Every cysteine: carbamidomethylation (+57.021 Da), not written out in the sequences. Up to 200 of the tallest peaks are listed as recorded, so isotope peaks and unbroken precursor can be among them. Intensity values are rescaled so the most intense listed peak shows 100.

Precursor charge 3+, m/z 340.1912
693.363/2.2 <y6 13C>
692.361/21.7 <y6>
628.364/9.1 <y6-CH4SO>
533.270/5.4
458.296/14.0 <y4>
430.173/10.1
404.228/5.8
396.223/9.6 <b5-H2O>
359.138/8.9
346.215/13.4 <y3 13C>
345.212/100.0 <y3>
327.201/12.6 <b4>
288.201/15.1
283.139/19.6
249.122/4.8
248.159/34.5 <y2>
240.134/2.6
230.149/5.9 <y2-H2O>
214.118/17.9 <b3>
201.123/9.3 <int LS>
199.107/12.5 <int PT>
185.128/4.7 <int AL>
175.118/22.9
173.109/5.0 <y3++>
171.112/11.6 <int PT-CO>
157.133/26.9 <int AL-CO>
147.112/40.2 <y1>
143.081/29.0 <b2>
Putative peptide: AAALSM[Oxidation]IPTK
P(correct): 0.99
Alternative assignments: nothing close
Formula: C44H79N11O14S; Calculated mass: 1017.5529 Da; Error: -1.1 ppm; Backbone bonds with an ion: 7 of 9; Precursor neutral mass: 1017.552 Da

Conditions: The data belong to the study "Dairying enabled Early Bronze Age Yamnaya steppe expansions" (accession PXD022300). Experimental condition: organism: Homo sapiens; material: dental calculus (ancient). Protein cleavage by trypsin. Mass spectrometer: Q Exactive HF.